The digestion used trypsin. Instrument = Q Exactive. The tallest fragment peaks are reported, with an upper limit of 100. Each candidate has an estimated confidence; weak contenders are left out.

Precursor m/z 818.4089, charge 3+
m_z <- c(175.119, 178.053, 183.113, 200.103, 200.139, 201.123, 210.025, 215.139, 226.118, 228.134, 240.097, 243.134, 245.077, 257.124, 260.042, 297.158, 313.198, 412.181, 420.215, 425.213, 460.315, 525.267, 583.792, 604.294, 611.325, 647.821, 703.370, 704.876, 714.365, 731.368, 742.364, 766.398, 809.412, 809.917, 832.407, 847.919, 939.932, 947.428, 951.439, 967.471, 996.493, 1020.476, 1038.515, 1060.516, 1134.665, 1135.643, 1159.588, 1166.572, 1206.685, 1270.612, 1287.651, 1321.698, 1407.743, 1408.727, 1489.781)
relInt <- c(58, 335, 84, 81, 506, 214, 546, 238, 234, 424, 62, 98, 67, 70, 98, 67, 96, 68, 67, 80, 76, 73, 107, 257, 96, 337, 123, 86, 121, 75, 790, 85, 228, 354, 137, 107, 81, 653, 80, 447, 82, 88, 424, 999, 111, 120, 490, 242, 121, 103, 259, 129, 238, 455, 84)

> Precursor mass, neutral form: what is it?
Take the m/z, subtract 1.00728, multiply what remains by 3, and you get 2452.205 Da.

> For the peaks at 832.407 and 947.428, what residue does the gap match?
The interval measures 115.021 and matches aspartate (D), residue mass 115.027.

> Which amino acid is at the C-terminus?
Residue: lysine (K).

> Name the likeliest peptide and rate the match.
VGRPSNMPQAQQVIDEVQEEAK (99%)

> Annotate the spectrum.
200.103 = int QA, 200.139 = y(2)-H2O+, 201.123 = y(2)-NH3+, 226.118 = int PQ, 228.134 = int QV, 245.077 = int DE, 257.124 = int QQ, 297.158 = b(6)-H2O++, 313.198 = b(3)+, 420.215 = b(8)++, 425.213 = int PQAQ, 583.792 = b(11)++, 604.294 = y(5)+, 611.325 = b(6)+, 647.821 = b(12)++, 703.370 = y(6)+, 742.364 = b(7)+, 832.407 = y(7)+, 847.919 = y(15)-NH3++, 947.428 = y(8)+, 967.471 = b(9)+, 1038.515 = b(10)+, 1060.516 = y(9)+, 1159.588 = y(10)+, 1166.572 = b(11)+, 1270.612 = y(11)-NH3+, 1287.651 = y(11)+, 1489.781 = b(14)-NH3+

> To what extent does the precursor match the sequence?
With a calculated m/z of 818.4078, the error comes to +1.3 ppm.

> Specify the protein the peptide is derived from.
Poly(U)-binding-splicing factor hfp (hfp, Q8T6B9), residues 203 to 224.

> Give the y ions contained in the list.
y5, y6, y7, y8, y9, y10 and y11.

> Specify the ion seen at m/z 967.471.
Ion: b(9)+. m/z: 967.471. Corresponds to the first 9 residues (VGRPSNMPQ), charge 1+.